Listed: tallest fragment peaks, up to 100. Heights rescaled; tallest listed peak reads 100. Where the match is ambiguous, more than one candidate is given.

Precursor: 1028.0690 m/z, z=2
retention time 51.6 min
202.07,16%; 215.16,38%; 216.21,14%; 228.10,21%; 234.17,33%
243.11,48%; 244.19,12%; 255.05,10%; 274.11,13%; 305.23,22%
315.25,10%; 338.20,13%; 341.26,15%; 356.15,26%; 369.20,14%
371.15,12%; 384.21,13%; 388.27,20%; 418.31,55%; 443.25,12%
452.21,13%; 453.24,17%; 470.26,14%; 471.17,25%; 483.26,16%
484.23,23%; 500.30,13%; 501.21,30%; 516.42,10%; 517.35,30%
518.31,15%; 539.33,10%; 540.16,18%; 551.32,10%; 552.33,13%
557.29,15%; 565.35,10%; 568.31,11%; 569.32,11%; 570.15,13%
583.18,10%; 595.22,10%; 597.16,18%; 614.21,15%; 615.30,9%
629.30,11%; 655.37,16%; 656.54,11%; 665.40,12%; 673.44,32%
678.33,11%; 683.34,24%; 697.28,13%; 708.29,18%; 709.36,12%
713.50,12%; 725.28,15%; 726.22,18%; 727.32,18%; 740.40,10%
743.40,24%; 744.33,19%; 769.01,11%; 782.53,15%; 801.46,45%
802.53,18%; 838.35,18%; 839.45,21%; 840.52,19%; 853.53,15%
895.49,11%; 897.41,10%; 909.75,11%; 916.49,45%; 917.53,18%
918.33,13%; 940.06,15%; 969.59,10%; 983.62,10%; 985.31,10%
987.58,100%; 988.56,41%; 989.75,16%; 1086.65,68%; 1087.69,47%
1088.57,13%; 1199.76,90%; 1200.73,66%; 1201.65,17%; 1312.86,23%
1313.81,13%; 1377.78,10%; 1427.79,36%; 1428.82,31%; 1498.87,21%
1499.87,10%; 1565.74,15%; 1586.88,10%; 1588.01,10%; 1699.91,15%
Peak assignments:
y2 +SK	234.17
y3 +A	305.23
y4 +L	418.31
y5 +V	517.35
y7 +GV	673.44
y9 +GA	801.46
y10 +D	916.49
y11 +A	987.58
y12 +V	1086.65
y13 +L	1199.76
y14 +I	1312.86
y15 +D	1427.79
y16 +A	1498.87
y18 +NS	1699.91
b2 +EI	243.11
b3 +L	356.15
b4 +N	470.26
b5 +S	557.29
b7 +AD	743.40
b9 +IL	969.59
y5-NH3	500.30
b3-H2O	338.20
b4-H2O	452.21
b4-NH3	453.24
b5-H2O	539.33
b7-H2O	725.28
b8-NH3	839.45
a2	215.16
y9 iso1	802.53
y10 iso1	917.53
y11 iso1	988.56
y12 iso1	1087.69
y13 iso1	1200.73
y14 iso1	1313.81
y15 iso1	1428.82
y16 iso1	1499.87
Possible peptides:
#1 EILNSADILVADGAGVVLASK - 0.99
PTMs: none; Elemental formula: C90H155N23O31; Calculated monoisotopic mass: 2054.1259 Da; Error: -1.2 ppm; Bonds covered: 16 of 20; Taxon: Ruminiclostridium cellulolyticum; Measured neutral mass: 2054.123 Da; Order not shown by the fragments: E1-I2, G13-A14, G15-V16, S20-K21

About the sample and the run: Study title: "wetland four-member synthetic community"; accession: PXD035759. Experimental condition: organism: Ruminiclostridium cellulolyticum + Desulfovibrio vulgaris + Methanospirillum hungatei + Methanosaeta concilii; strain: H10 + Hildenborough + JF-1 + GP6; material: cells (quad-culture cell pellet); medium: modified VM medium with 10 g/L cellulose. The peptides result from digestion with trypsin. Instrument: LTQ Orbitrap Elite (fragmentation by HCD). Low-resolution MS/MS; allow 0.5 m/z on fragment masses.